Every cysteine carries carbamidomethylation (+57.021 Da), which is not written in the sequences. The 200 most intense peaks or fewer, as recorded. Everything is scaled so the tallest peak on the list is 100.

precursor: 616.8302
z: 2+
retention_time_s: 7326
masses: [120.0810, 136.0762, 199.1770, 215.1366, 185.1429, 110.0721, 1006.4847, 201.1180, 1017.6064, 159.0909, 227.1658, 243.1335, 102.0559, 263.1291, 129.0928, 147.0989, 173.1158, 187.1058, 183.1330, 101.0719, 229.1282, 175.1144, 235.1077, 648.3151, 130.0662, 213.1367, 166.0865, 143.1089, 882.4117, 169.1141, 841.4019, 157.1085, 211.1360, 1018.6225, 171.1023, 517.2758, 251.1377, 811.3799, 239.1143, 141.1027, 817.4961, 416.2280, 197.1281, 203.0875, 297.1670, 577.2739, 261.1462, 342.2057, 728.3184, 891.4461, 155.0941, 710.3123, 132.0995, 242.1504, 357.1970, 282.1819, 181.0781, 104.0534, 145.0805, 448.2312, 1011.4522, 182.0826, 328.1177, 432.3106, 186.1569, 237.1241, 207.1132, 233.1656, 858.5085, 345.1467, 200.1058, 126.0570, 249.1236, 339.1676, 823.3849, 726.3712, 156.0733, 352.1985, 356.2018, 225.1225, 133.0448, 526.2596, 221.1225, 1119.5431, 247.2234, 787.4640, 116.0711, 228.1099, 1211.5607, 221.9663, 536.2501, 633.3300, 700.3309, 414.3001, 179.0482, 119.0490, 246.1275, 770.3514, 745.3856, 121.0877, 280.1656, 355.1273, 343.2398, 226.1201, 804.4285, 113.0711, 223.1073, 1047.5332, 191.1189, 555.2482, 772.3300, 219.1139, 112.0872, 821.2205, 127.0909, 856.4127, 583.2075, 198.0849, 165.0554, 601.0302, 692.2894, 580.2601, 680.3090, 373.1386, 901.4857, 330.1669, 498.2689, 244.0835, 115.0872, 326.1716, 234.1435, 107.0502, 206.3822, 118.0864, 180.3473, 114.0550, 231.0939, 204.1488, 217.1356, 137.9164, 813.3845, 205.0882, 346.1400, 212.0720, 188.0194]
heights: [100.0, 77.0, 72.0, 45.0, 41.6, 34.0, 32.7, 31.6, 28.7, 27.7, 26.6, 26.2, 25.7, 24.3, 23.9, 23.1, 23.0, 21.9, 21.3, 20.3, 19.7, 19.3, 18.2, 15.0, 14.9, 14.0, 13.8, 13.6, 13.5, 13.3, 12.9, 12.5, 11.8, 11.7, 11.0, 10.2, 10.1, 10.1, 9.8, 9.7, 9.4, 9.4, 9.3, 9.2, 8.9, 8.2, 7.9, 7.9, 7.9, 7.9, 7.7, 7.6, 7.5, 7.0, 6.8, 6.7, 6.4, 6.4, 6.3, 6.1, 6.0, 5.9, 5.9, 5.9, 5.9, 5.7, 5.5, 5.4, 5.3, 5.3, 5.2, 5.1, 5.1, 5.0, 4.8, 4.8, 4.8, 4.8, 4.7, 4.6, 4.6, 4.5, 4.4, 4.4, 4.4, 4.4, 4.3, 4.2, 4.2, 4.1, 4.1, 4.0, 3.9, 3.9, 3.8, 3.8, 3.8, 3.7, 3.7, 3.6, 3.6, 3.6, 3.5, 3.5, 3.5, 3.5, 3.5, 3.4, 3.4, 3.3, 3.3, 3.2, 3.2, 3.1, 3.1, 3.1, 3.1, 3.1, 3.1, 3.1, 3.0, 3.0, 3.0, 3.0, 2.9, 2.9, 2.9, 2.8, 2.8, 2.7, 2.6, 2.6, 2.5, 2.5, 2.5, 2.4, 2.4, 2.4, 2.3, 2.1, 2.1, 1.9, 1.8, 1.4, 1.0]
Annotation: 166.09 -> y1 +F; 416.23 -> y3 +HL; 517.28 -> y4 +T; 804.43 -> y7 +STV; 891.45 -> y8 +S; 1006.48 -> y9 +D; 342.21 -> b3 +LLD; 199.18 -> a2; 352.20 -> internal THL; 110.07 -> Imm-H; 120.08 -> Imm-F
Possible identities:
1) LLDSSTVTHLF | tentative
Observed mass: 1231.646 Da

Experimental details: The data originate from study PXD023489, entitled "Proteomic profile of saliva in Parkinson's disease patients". This one is from Homo sapiens. The study asks whether the salivary proteome differs between Parkinson's disease patients and age- and sex-matched healthy controls, as a potential source of biomarkers. Saliva from 24 patients and 15 controls was analysed by label-free LC-MS/MS, and upstream regulators were predicted. Sample conditions: material: saliva. Peptides were produced with trypsin as the protease. Acquired on Q Exactive.